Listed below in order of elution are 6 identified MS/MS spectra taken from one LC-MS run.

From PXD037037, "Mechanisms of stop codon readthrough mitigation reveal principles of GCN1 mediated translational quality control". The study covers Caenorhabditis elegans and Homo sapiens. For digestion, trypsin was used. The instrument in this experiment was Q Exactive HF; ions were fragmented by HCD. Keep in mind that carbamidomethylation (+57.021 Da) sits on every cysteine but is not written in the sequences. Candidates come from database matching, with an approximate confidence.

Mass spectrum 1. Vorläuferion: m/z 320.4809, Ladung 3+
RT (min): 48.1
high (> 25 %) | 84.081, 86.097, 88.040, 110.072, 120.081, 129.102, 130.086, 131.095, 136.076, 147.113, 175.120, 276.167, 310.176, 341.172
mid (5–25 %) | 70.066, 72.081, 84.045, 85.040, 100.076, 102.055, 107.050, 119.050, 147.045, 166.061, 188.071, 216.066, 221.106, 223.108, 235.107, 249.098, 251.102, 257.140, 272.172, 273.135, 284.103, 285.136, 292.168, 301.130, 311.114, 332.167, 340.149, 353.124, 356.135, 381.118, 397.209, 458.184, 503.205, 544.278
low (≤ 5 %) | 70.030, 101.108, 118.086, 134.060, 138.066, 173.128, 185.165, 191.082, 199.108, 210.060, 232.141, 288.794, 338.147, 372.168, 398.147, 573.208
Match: DYHFSYK
Confidence: 99%
Taxon: Caenorhabditis elegans; Precursor neutral mass: 958.421 Da
Annotation: imm. K-17 at 84.081; a1 at 88.040; imm. K at 101.108; imm. H at 110.072; imm. F at 120.081; y1-18 at 129.102; y1-17 at 130.086; imm. Y at 136.076; y1 at 147.113; y3^2 at 199.108; internal FS at 235.107; a2 at 251.102; internal HF-28 at 257.140; internal YH-28 at 273.135; internal HF at 285.136; y2-18 at 292.168; internal YH at 301.130; y2 at 310.176; y5-18^2 at 332.167; y5^2 at 341.172; internal HFS at 372.168; y3 at 397.209; b3-18 at 398.147; y4 at 544.278

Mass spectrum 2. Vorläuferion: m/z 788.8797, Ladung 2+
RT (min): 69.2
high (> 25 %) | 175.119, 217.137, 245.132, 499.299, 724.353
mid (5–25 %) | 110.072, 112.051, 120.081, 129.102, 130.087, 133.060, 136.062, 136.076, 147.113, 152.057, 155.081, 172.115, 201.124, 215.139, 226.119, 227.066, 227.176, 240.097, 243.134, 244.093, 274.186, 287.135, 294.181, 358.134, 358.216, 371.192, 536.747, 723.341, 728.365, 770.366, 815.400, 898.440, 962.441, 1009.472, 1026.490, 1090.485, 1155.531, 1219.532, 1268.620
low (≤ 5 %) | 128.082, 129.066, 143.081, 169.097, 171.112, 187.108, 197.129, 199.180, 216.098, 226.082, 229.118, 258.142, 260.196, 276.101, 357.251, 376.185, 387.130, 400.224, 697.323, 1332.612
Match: MILEQM(ox)SNDPGAVR
Confidence: 99%
Taxon: Caenorhabditis elegans; Precursor neutral mass: 1575.745 Da
Annotation: internal GA at 129.066; internal PG at 155.081; internal AV at 171.112; y1 at 175.119; internal IL-28 at 199.180; internal LE-28 at 215.139; a2 at 217.137; internal PGA at 226.119; internal IL at 227.176; internal LE at 243.134; b2 at 245.132; y2 at 274.186; internal QM(ox) at 276.101; b3 at 358.216; internal LEQ at 371.192; y5 at 499.299; y10-18^2 at 536.747; y7 at 728.365; y8 at 815.400; y9-64 at 898.440; y9 at 962.441; y10-64 at 1026.490; y10 at 1090.485; y11-64 at 1155.531; y11 at 1219.532; y12-64 at 1268.620; y12 at 1332.612

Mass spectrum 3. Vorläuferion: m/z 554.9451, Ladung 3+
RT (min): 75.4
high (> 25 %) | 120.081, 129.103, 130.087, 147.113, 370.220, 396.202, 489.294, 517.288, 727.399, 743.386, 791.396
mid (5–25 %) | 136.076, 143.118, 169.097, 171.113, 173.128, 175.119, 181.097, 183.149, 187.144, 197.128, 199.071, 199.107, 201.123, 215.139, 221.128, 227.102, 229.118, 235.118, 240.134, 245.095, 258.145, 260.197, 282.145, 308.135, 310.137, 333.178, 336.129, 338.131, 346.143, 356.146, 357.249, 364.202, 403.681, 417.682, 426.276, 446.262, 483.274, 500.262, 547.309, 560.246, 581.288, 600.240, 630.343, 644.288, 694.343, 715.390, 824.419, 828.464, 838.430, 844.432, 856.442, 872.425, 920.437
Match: RVNFPEEPM(ox)TLGEK
Confidence: 99%
Taxon: Caenorhabditis elegans; Precursor neutral mass: 1661.813 Da
Annotation: b2-17^2 at 120.081; y1-18 at 129.103; y1-17 at 130.087; internal LG-28 at 143.118; y1 at 147.113; internal LG at 171.113; internal TL-28 at 187.144; internal TL-18 at 197.128; internal PE-28 at 199.107; internal TL at 215.139; internal PE at 227.102; internal PM(ox) at 245.095; y2-18 at 258.145; y3 at 333.178; internal PM(ox)T at 346.143; internal PEE at 356.146; y7-64^2 at 364.202; b3 at 370.220; y7^2 at 396.202; y4 at 446.262; a4 at 489.294; b4-17 at 500.262; b4 at 517.288; y5 at 547.309; y6-64 at 630.343; y6 at 694.343; a6 at 715.390; y7-64 at 727.399; b6 at 743.386; y7 at 791.396; a7 at 844.432; y8-64 at 856.442; b7 at 872.425; y8 at 920.437

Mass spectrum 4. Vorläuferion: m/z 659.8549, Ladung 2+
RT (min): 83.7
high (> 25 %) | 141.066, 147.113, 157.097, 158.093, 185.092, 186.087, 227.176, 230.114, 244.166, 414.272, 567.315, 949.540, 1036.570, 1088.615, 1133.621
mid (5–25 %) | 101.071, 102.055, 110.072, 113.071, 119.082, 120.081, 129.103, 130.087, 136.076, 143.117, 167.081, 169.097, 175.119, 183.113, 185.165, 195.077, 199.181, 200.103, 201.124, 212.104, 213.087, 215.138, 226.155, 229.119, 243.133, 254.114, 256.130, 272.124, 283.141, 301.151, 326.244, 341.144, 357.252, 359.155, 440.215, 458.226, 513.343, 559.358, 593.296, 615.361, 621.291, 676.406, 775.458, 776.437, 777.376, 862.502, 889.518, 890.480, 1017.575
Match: NAPSSSVYVGLPK
Confidence: 99%
Taxon: Caenorhabditis elegans; Precursor neutral mass: 1317.695 Da
Annotation: y1-18 at 129.103; y1-17 at 130.087; imm. Y at 136.076; y1 at 147.113; internal VG at 157.097; a2 at 158.093; internal PS-18 at 167.081; internal AP at 169.097; internal PS at 185.092; b2 at 186.087; y2-18 at 226.155; y2 at 244.166; internal PSS-18 at 254.114; internal APS at 256.130; internal PSS at 272.124; b3 at 283.141; y3 at 357.252; internal PSSS at 359.155; y4 at 414.272; internal PSSSV at 458.226; y5 at 513.343; y11^2 at 567.315; internal PSSSVY at 621.291; y6 at 676.406; y8 at 862.502; y9 at 949.540; y10 at 1036.570; y11 at 1133.621

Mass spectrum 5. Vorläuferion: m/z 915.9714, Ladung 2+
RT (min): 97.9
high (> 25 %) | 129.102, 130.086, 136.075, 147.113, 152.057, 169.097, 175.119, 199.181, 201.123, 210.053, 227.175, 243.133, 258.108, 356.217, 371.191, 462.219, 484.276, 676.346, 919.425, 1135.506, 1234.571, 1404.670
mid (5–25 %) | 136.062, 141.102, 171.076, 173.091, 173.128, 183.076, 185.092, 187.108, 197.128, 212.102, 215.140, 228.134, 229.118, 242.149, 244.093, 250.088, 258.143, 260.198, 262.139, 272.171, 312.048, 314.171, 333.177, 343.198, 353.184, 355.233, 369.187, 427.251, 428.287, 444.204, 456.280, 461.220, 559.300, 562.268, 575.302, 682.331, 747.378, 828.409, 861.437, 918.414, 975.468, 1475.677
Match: IIEAGLVCNNATIEADK
Confidence: 99%
Taxon: Caenorhabditis elegans; Precursor neutral mass: 1829.928 Da
Annotation: y1-18 at 129.102; y1-17 at 130.086; y1 at 147.113; internal AT at 173.091; internal TI-18 at 197.128; a2 at 199.181; internal TI at 215.140; b2 at 227.175; internal AGL at 242.149; internal IE at 243.133; internal EAG at 258.108; y2 at 262.139; internal IEA at 314.171; y3 at 333.177; b3 at 356.217; internal IEAG at 371.191; b4 at 427.251; y4-18 at 444.204; a5 at 456.280; y4 at 462.219; b5 at 484.276; y5 at 575.302; y6 at 676.346; y7 at 747.378; y8 at 861.437; y9 at 975.468; y10 at 1135.506; y11 at 1234.571; y13 at 1404.670

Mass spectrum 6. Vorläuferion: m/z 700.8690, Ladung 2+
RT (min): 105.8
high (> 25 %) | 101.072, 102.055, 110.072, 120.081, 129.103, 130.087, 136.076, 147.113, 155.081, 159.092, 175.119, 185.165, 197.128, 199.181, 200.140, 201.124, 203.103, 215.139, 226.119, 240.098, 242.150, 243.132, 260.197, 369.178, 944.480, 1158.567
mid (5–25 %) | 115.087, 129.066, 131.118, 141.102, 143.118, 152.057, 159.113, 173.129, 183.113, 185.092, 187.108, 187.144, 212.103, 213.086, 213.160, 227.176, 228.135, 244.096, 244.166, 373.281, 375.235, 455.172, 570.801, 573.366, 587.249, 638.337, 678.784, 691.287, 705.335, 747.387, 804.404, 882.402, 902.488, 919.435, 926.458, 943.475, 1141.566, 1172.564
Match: LEQQDDVAELLK
Confidence: 99%
Precursor neutral mass: 1399.723 Da
Annotation: imm. Q at 101.072; imm. E at 102.055; y1-18 at 129.103; y1-17 at 130.087; y1 at 147.113; a2 at 215.139; b2 at 243.132; y2 at 260.197; y3 at 373.281; y10-18^2 at 570.801; y5 at 573.366; y8 at 902.488; y10-17 at 1141.566